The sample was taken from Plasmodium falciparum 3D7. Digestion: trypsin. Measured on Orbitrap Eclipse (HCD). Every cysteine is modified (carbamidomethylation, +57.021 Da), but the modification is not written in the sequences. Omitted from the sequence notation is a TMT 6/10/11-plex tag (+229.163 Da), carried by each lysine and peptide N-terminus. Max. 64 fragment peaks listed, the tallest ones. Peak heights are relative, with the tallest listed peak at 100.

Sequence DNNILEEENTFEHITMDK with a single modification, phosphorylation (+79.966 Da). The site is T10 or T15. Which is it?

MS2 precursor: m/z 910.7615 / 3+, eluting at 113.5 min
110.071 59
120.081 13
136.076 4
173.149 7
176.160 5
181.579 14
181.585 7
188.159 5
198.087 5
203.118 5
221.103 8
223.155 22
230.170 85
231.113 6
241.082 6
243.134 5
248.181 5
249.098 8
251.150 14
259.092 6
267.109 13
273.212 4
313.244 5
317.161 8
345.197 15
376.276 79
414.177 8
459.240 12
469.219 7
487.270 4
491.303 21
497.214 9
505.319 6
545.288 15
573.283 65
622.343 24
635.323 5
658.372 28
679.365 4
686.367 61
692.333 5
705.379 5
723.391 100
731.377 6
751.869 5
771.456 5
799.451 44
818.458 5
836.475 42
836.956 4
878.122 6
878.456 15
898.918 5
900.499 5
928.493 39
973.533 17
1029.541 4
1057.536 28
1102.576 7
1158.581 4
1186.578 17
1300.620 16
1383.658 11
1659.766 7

Judged by y4 at 723.391, y5 at 836.475 and y6 at 973.533, the fit is to T10 and not to T15. The site turns out to be T10: DNNILEEENT(ph)FEHITMDK.

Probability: 0.99
Fragment annotation: 376.276 = y1, 491.303 = y2, 622.343 = y3, 723.391 = y4, 836.475 = y5, 973.533 = y6, 487.270 = y6(2+), 1102.576 = y7, 345.197 = b1, 459.240 = b2, 573.283 = b3, 686.367 = b4, 799.451 = b5, 928.493 = b6, 1057.536 = b7, 1186.578 = b8, 1300.620 = b9, 705.379 = y4-H2O, 818.458 = y5-H2O, 1383.658 = b10-H3PO4, 1659.766 = b12-H3PO4, 898.918 = b13-H3PO4(2+), 545.288 = a3, 658.372 = a4, 771.456 = a5, 900.499 = a6, 1029.541 = a7, 1158.581 = a8, 223.155 = internal HI-CO, 241.082 = internal EE-H2O, 243.134 = internal LE, 249.098 = internal EH-H2O, 251.150 = internal HI, 259.092 = internal EE, 267.109 = internal EH, 414.177 = internal FEH, 110.071 = imm(H), 120.081 = imm(F), 230.170 = cleaved tag